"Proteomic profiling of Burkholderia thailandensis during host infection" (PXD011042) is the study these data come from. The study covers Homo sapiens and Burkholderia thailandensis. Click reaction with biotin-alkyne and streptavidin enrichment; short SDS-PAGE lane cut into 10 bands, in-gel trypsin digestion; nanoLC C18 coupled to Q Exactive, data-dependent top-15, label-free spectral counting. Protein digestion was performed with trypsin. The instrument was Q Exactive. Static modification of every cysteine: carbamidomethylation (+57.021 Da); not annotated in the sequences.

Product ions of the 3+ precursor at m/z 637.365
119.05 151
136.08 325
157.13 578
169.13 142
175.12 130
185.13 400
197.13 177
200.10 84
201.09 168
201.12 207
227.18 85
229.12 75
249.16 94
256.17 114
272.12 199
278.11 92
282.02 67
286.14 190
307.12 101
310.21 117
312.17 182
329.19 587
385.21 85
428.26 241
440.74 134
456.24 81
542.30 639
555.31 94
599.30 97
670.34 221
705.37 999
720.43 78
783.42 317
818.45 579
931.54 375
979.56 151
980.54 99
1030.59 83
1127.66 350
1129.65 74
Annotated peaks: y1+ 175.12, y3+ 329.19, y4+ 428.26, y5+ 542.30, y6+ 705.37, y7+ 818.45, y8+ 931.54, y9+ 1030.59, y10+ 1127.66, b2+ 185.13, b3+ 256.17, b4+ 385.21, b5+ 456.24, b6+ 555.31, b7+ 670.34, b8+ 783.42, b10+ 979.56, y3-NH3+ 312.17, a2+ 157.13, PV-CO internal 169.13, PV internal 197.13, AE internal 201.09, DL-CO internal 201.12, IL internal 227.18, DL internal 229.12, AEA internal 272.12, YN internal 278.11, AVD internal 286.14, LPV internal 310.21, imm(Y) 136.08
Ranked matches: {"AIAEAVDLPVILYNVPGR": "secure, 99%"}
Formula: C88H144N22O25 | Backbone bonds with an ion: 15 of 17 | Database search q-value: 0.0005 | Measured neutral mass: 1909.073 Da